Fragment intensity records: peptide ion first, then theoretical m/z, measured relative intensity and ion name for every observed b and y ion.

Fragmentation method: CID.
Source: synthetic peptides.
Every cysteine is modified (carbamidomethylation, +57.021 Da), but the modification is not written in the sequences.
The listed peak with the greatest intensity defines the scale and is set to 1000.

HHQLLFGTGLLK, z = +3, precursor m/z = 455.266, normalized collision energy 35
```
202.095 , 30 "b(3)++"
258.638 , 370 "b(4)++"
260.197 , 10 "y(2)+"
275.125 , 60 "b(2)+"
315.180 , 850 "b(5)++"
368.224 , 550 "y(7)++"
388.714 , 490 "b(6)++"
403.184 , 80 "b(3)+"
417.224 , 70 "b(7)++"
424.766 , 100 "y(8)++"
430.302 , 60 "y(4)+"
467.748 , 50 "b(8)++"
496.259 , 20 "b(9)++"
516.268 , 820 "b(4)+"
531.350 , 80 "y(5)+"
545.337 , 20 "y(10)++"
552.801 , 30 "b(10)++"
588.372 , 690 "y(6)+"
609.343 , 30 "b(11)++"
629.352 , 490 "b(5)+"
735.440 , 1000 "y(7)+"
776.420 , 20 "b(6)+"
848.524 , 110 "y(8)+"
```

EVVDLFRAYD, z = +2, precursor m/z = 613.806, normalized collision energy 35
```
229.118 , 160 "b(2)+"
297.108 , 300 "y(2)+"
328.187 , 100 "b(3)+"
368.145 , 130 "y(3)+"
443.214 , 80 "b(4)+"
450.217 , 20 "y(7)++"
465.756 , 90 "b(8)++"
499.751 , 220 "y(8)++"
524.246 , 880 "y(4)+"
547.287 , 1000 "b(9)++"
549.285 , 20 "y(9)++"
556.298 , 280 "b(5)+"
671.315 , 930 "y(5)+"
703.366 , 130 "b(6)+"
784.399 , 230 "y(6)+"
859.467 , 240 "b(7)+"
899.426 , 520 "y(7)+"
930.504 , 410 "b(8)+"
998.494 , 450 "y(8)+"
1093.568 , 60 "b(9)+"
```

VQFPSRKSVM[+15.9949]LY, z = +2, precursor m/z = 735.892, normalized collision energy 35
```
228.134 , 231 "b(2)+"
295.165 , 77 "y(2)+"
375.203 , 269 "b(3)+"
422.245 , 38 "b(7)++"
442.201 , 385 "y(3)+"
456.752 , 38 "y(7)++"
465.761 , 77 "b(8)++"
515.296 , 77 "b(9)++"
541.269 , 77 "y(4)+"
548.795 , 154 "y(9)++"
588.813 , 115 "b(10)++"
622.329 , 1000 "y(10)++"
645.355 , 461 "b(11)++"
686.358 , 192 "y(11)++"
715.389 , 115 "b(6)+"
756.396 , 77 "y(6)+"
843.484 , 192 "b(7)+"
912.497 , 115 "y(7)+"
930.516 , 115 "b(8)+"
999.529 , 115 "y(8)+"
1029.584 , 269 "b(9)+"
1096.582 , 615 "y(9)+"
1243.650 , 269 "y(10)+"
```

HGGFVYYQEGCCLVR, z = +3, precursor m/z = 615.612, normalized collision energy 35
```
175.119 , 40 "y(1)+"
274.187 , 220 "y(2)+"
331.158 , 20 "b(6)++"
354.170 , 60 "y(5)++"
382.681 , 100 "y(6)++"
387.271 , 100 "y(3)+"
399.178 , 30 "b(4)+"
412.690 , 330 "b(7)++"
447.202 , 140 "y(7)++"
476.719 , 120 "b(8)++"
498.246 , 160 "b(5)+"
511.231 , 180 "y(8)++"
541.241 , 670 "b(9)++"
547.302 , 150 "y(4)+"
569.751 , 180 "b(10)++"
592.763 , 320 "y(9)++"
649.767 , 90 "b(11)++"
661.309 , 500 "b(6)+"
674.295 , 70 "y(10)++"
707.333 , 160 "y(5)+"
723.829 , 20 "y(11)++"
729.782 , 120 "b(12)++"
764.354 , 610 "y(6)+"
786.324 , 590 "b(13)++"
797.363 , 20 "y(12)++"
824.373 , 190 "b(7)+"
825.874 , 80 "y(13)++"
835.858 , 1000 "b(14)++"
854.385 , 10 "y(14)++"
893.397 , 350 "y(7)+"
952.431 , 130 "b(8)+"
1021.455 , 90 "y(8)+"
1081.474 , 50 "b(9)+"
1138.495 , 20 "b(10)+"
1184.519 , 10 "y(9)+"
```

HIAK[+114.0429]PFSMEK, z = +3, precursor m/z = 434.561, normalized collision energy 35
```
147.113 , 60 "y(1)+"
251.150 , 260 "b(2)+"
276.155 , 40 "y(2)+"
282.666 , 1000 "b(4)++"
321.152 , 20 "y(5)++"
322.187 , 100 "b(3)+"
331.193 , 230 "b(5)++"
369.678 , 740 "y(6)++"
404.727 , 940 "b(6)++"
407.196 , 210 "y(3)+"
448.243 , 140 "b(7)++"
490.747 , 40 "y(7)++"
494.228 , 660 "y(4)+"
513.763 , 90 "b(8)++"
526.266 , 150 "y(8)++"
564.325 , 350 "b(4)+"
578.284 , 230 "b(9)++"
582.808 , 100 "y(9)++"
641.296 , 170 "y(5)+"
738.349 , 710 "y(6)+"
```

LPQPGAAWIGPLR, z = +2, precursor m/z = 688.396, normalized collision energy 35
```
339.203 , 50 "b(3)+"
385.256 , 30 "y(3)+"
442.277 , 170 "y(4)+"
519.298 , 100 "y(10)++"
555.361 , 100 "y(5)+"
564.314 , 30 "b(6)+"
583.327 , 60 "y(11)++"
631.854 , 240 "y(12)++"
635.351 , 30 "b(7)+"
741.441 , 130 "y(6)+"
812.478 , 110 "y(7)+"
821.430 , 30 "b(8)+"
883.515 , 20 "y(8)+"
934.515 , 40 "b(9)+"
940.536 , 50 "y(9)+"
991.536 , 20 "b(10)+"
1037.589 , 1000 "y(10)+"
1165.648 , 100 "y(11)+"
1201.673 , 10 "b(12)+"
```

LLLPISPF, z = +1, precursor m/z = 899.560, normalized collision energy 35
```
263.139 , 40 "y(2)+"
350.171 , 140 "y(3)+"
437.312 , 40 "b(4)+"
550.396 , 70 "b(5)+"
560.308 , 1000 "y(5)+"
637.428 , 620 "b(6)+"
673.392 , 310 "y(6)+"
734.481 , 20 "b(7)+"
```